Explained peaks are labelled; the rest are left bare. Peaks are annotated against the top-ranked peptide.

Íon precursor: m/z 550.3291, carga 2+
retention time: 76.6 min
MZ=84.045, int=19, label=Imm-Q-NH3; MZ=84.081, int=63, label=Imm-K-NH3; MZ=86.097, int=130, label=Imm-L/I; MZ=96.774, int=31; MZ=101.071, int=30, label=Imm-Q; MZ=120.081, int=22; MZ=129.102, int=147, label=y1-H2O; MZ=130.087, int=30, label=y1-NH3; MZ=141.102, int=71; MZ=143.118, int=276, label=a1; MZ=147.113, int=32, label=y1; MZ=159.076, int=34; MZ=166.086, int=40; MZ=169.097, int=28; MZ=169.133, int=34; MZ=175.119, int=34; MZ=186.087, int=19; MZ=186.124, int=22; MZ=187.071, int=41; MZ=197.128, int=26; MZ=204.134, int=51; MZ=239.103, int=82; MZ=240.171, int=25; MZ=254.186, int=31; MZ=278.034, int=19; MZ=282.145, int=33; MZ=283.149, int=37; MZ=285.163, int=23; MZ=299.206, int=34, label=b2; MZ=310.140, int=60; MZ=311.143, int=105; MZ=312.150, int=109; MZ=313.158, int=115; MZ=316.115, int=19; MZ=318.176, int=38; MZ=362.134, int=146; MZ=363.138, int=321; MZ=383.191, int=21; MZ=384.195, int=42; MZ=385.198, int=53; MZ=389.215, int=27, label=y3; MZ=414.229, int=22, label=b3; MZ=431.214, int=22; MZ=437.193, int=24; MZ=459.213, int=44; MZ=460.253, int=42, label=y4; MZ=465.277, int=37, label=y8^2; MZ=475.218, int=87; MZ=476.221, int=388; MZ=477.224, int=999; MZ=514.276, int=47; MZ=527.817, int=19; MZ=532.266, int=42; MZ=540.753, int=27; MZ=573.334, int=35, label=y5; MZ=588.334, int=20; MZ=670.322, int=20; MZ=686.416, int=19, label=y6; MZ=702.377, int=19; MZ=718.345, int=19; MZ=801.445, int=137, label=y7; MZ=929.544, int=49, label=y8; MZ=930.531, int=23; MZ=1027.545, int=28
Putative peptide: [Carbamidomethyl]-LKDLLANQK
Estimated confidence: 75%
Measured neutral mass: 1098.644 Da

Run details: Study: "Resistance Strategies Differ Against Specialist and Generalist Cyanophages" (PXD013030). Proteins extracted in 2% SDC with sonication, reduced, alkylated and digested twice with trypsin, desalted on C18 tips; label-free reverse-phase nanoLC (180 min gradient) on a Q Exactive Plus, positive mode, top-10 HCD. Conditions of this sample: organism: Synechococcus; treatment: cyanophage infection. Proteolytic enzyme: trypsin. Fragmentation type: HCD.